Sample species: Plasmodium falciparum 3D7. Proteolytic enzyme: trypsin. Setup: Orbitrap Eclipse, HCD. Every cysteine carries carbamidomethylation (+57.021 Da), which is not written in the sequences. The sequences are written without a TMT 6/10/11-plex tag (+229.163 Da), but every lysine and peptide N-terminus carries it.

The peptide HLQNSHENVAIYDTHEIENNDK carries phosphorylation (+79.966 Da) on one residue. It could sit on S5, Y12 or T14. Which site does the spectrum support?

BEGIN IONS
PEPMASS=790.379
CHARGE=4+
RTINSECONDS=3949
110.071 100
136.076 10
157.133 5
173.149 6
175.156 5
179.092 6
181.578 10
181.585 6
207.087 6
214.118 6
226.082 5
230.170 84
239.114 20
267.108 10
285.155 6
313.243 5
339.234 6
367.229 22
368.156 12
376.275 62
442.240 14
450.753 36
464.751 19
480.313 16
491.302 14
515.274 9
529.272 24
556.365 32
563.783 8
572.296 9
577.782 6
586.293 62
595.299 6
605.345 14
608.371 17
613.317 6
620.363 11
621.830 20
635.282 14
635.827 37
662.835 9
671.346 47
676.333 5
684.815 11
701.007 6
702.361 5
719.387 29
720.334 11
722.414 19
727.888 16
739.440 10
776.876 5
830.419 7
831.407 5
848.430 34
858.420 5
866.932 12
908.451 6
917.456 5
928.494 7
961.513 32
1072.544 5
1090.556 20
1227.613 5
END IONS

Site assignment: S5 (HLQNS[Phospho]HENVAIYDTHEIENNDK). Looking at b8(2+) at 635.282, b9(2+) at 684.815 and b10(2+) at 720.334, the match is with S5, not with Y12. Evidence: b8(2+) at 635.282, b9(2+) at 684.815 and b10(2+) at 720.334. Fits S5. Does not fit T14.

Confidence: 99%
Fragment annotation: 376.275 y1 | 491.302 y2 | 605.345 y3 | 719.387 y4 | 848.430 y5 | 961.513 y6 | 1090.556 y7 | 1227.613 y8 | 367.229 b1 | 480.313 b2 | 608.371 b3 | 722.414 b4 | 635.282 b8(2+) | 684.815 b9(2+) | 720.334 b10(2+) | 776.876 b11(2+) | 702.361 y4-NH3 | 830.419 y5-H2O | 831.407 y5-NH3 | 1072.544 y7-H2O | 928.494 b6-H3PO4 | 464.751 b6-H3PO4(2+) | 529.272 b7-H3PO4(2+) | 586.293 b8-H3PO4(2+) | 635.827 b9-H3PO4(2+) | 671.346 b10-H3PO4(2+) | 727.888 b11-H3PO4(2+) | 866.932 b13-H3PO4(2+) | 917.456 b14-H3PO4(2+) | 339.234 a1 | 214.118 NV internal | 239.114 TH internal | 267.108 HE internal | 285.155 NVA internal | 368.156 THE internal | 110.071 imm(H) | 136.076 imm(Y) | 230.170 tag ion